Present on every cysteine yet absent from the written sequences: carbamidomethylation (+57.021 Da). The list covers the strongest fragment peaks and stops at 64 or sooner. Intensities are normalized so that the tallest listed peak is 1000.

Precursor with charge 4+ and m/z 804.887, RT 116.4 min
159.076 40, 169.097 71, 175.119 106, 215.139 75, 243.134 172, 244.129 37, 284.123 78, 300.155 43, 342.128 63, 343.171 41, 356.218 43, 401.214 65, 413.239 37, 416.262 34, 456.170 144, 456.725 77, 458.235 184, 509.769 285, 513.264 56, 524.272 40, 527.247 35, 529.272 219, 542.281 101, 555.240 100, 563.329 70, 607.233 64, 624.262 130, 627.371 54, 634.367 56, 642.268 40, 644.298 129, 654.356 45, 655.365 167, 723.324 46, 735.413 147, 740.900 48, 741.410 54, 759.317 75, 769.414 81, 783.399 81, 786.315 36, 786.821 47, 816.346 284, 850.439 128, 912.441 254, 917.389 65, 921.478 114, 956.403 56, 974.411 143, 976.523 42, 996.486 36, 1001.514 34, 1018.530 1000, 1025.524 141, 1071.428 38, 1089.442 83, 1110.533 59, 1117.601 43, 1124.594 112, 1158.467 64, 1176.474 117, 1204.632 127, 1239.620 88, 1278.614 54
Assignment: GERPTLEEIVDKIGPFTSASDGTGDDAGPER 0.99
PTMs: none | Molecular formula: C135H214N38O53 | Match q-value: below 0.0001 | Observed mass: 3215.519 Da
Peaks accounted for:
mz,ion
175.12,y1
401.21,y3
458.24,y4
529.27,y5
644.30,y6
816.35,y8
917.39,y9
974.41,y10
1089.44,y11
1176.47,y12
624.26,y13++
343.17,b3
654.36,b6
783.40,b7
912.44,b8
456.73,b8++
1025.52,b9
513.26,b9++
1124.59,b10
1239.62,b11
740.90,b13++
769.41,b14++
956.40,y10-H2O
1071.43,y11-H2O
1158.47,y12-H2O
1278.61,b25-NH3++
159.08,a2
215.14,internal TL
244.13,internal DK
284.12,internal GPE
Likely also present: IELEGLPDENVSVPADTAFLQR, 3+, precursor 805.08. Ions: b2 243.13, b3 356.22, y3 416.26, b5 542.28, y4 563.33, y5 634.37, b6 655.37, y6 735.41, y7 850.44, y8 921.48, b9 996.49, y9 1018.53, b10 1110.53, y10 1117.60, y11 1204.63

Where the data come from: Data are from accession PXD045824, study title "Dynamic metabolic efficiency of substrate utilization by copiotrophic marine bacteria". The study's record names Alteromonas macleodii and Ruegeria pomeroyi DSS-3. The sample: strain: DSS-3; material: cells; medium: acetate. Proteins were subjected to digestion with trypsin. For these measurements the instrument was Orbitrap Fusion.